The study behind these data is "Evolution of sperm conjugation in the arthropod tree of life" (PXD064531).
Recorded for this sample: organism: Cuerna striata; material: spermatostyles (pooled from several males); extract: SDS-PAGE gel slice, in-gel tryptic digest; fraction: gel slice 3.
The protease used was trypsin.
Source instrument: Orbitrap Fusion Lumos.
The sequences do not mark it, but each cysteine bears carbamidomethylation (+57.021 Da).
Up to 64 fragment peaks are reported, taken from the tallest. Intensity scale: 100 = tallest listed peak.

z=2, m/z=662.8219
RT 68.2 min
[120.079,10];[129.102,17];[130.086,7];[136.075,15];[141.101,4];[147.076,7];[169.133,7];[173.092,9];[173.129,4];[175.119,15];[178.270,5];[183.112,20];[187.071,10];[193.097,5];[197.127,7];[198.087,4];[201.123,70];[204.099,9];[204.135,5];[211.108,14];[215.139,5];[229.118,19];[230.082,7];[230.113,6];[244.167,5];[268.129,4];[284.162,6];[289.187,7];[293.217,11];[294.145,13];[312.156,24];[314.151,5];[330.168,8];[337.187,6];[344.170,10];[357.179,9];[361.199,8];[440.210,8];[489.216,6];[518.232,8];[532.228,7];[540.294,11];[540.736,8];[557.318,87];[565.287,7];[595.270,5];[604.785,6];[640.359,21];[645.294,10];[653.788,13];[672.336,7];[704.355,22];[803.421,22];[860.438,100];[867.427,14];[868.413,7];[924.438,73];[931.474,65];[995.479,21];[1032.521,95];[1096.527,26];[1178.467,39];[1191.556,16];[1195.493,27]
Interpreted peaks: imm Y at 136.075 | y1 at 175.119 | a2 at 201.123 | b2-H2O at 211.108 | b2 at 229.118 | internal TAG at 230.113 | b3-H2O at 312.156 | b3 at 330.168 | y2-NH3 at 344.170 | y2 at 361.199 | b5-H2O at 440.210 | y4-NH3 at 540.294 | y4 at 557.318 | y5-CH4SO at 640.359 | y5 at 704.355 | y6-CH4SO at 803.421 | y7-CH4SO at 860.438 | y6 at 867.427 | y7 at 924.438 | y8-CH4SO at 931.474 | y8 at 995.479 | y9-CH4SO at 1032.521 | y9 at 1096.527
Possible peptides:
* EVTAGYM[Oxidation]PVWR (firm)
Formula: C60H89N15O17S | Precursor mass error: +0.8 ppm | Share of listed intensity explained: 67% | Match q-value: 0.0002 | Source protein: EF-hand domain-containing protein (g.14727, A0A1B6FQP4) | Location: 73-83